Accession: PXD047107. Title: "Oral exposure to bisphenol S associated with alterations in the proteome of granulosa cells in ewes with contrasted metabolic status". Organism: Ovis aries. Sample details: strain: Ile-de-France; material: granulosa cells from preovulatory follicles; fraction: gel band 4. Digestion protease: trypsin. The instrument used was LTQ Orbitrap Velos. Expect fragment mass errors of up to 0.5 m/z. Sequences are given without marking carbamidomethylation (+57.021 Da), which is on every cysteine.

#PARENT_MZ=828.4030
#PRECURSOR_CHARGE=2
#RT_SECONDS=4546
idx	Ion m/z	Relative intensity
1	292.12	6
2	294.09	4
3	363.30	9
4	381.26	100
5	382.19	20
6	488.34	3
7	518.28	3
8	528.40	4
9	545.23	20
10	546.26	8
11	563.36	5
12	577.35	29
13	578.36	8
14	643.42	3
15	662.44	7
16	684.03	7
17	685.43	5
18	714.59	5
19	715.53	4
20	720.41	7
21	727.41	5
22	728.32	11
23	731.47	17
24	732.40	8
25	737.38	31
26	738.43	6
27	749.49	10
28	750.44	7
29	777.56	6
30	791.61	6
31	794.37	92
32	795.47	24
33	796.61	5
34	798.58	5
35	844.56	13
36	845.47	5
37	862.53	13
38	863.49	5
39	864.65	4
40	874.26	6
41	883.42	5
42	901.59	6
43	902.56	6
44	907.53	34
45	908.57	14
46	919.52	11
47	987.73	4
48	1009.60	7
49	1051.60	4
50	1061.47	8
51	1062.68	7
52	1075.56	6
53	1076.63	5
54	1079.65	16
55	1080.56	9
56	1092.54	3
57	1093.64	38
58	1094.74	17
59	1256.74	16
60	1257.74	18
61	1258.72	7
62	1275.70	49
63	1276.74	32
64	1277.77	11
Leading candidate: SIAQYWLGCPVPGHA (near certain)
PTMs: only the fixed ones | Formula: C76H110N20O20S | Monoisotopic mass: 1654.7926 Da | Precursor error: -0.7 ppm | Explained intensity: 77% | Bonds covered: 8 of 14 | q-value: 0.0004 | From protein: Uncharacterized protein (JEQ12_003274, A0A6P7EIG0) | Taxon: Ovis aries | Neutral mass: 1654.791 Da
Identified fragments:
| m/z | ion |
|---|---|
| 363.30 | y4-H2O |
| 381.26 | y4 |
| 545.23 | b5-H2O |
| 563.36 | b5 |
| 577.35 | y6 |
| 578.36 | y6 iso1 |
| 728.32 | y13²⁺ |
| 731.47 | b6-H2O |
| 737.38 | y7 |
| 738.43 | y7 iso1 |
| 749.49 | b6 |
| 794.37 | y8 |
| 795.47 | y8 iso1 |
| 844.56 | b7-H2O |
| 862.53 | b7 |
| 863.49 | b7 iso1 |
| 901.59 | b8-H2O |
| 907.53 | y9 |
| 908.57 | y9 iso1 |
| 919.52 | b8 |
| 1051.60 | a9 |
| 1061.47 | b9-H2O |
| 1075.56 | y10-H2O |
| 1079.65 | b9 |
| 1080.56 | b9 iso1 |
| 1093.64 | y10 |
| 1094.74 | y10 iso1 |
| 1256.74 | y11 |
| 1257.74 | b11-H2O |
| 1275.70 | b11 |
| 1276.74 | b11 iso1 |